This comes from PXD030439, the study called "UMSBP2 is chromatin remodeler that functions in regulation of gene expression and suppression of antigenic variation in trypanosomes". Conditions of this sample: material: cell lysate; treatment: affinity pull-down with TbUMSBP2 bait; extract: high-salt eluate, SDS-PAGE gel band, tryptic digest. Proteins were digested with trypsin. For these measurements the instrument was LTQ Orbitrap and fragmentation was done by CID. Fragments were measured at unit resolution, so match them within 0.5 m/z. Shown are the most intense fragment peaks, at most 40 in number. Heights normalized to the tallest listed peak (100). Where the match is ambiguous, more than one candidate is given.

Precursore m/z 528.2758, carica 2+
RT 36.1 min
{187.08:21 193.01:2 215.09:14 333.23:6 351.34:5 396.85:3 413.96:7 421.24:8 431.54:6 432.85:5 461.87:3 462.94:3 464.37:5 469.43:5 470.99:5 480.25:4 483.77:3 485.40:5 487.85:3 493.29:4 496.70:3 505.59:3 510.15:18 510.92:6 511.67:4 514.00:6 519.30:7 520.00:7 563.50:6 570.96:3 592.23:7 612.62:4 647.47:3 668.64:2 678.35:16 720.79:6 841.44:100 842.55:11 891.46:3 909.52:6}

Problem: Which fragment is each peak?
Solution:
a2: 187.08
b2: 215.09
y3-H2O: 333.23
y3: 351.34
y4: 464.37
y8^2+: 470.99
b4: 493.29
y5: 563.50
b5: 592.23
y6: 678.35
y7: 841.44
y7 iso1: 842.55
b8-H2O: 891.46
b8: 909.52

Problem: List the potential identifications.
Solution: DVYDVLGFK (confidence 0.99)